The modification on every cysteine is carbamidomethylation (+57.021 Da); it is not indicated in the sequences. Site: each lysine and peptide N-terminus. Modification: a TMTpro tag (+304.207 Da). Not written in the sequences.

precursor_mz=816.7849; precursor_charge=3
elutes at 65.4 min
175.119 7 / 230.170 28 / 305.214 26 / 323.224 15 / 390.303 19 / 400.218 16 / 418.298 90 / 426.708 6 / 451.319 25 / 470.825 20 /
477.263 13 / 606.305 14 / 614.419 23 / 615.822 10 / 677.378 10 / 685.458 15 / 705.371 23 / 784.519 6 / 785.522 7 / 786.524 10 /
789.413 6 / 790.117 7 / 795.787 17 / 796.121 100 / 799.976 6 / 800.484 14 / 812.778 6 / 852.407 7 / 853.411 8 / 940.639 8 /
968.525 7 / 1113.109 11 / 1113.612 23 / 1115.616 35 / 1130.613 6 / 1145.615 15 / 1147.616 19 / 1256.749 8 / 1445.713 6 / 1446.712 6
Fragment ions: y1 (451.32) | y3 (940.64) | y3++ (470.83) | b2 (477.26) | b3 (606.31) | b4 (705.37) | b5 (852.41) | a4 (677.38) | cleaved tag (305.21) | b5 isotope (853.41)
Rank 1: GDEVM(ox)VELAEN(deam)GKK (0.80); another sequence or form (0.20)

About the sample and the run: The sample derives from Homo sapiens. The peptides result from digestion with trypsin. MS/MS on Orbitrap Exploris 480, fragmentation by HCD.